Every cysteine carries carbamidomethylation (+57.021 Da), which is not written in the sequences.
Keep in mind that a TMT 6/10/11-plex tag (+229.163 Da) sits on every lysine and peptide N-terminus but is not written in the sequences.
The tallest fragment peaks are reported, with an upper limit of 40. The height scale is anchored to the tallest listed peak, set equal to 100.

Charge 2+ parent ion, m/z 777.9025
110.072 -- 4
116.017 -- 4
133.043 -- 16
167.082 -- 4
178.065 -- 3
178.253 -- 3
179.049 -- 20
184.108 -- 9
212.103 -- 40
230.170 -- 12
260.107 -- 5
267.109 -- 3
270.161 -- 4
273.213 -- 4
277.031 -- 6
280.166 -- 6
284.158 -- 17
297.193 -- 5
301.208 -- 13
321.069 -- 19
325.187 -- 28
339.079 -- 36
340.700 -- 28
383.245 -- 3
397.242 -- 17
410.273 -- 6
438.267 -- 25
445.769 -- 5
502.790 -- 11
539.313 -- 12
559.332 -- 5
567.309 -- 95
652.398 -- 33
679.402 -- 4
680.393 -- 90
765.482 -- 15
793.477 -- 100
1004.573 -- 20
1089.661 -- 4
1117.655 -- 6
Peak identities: 179.049 -> y1, 339.079 -> y2, 301.208 -> b1, 438.267 -> b2, 567.309 -> b3, 680.393 -> b4, 793.477 -> b5, 397.242 -> b5++, 445.769 -> b6++, 1004.573 -> b7, 502.790 -> b7++, 1117.655 -> b8, 559.332 -> b8++, 321.069 -> y2-H2O, 273.213 -> a1, 410.273 -> a2, 539.313 -> a3, 652.398 -> a4, 765.482 -> a5, 1089.661 -> a8, 184.108 -> int PN-CO, 212.103 -> int PN, 260.107 -> int VC, 267.109 -> int HE, 325.187 -> int LPN, 110.072 -> immonium H, 133.043 -> immonium C(cam), 230.170 -> tag ion
Peptide: AHEILPNLVCC
Match confidence: 99%
Molecular formula: C64[13C]4H112N17[15N]O19S2 | Matched intensity: 88% | Backbone bonds with an ion: 10 of 10 | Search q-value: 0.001 | Protein match: T-complex protein 1 subunit theta (CCT8, P50990) | Measured neutral mass: 1553.790 Da | Order not shown by the fragments: none

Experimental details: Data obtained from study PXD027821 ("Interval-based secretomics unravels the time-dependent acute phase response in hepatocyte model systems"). The material is from Homo sapiens. Digested with trypsin. Measurements were performed with Q Exactive as the instrument.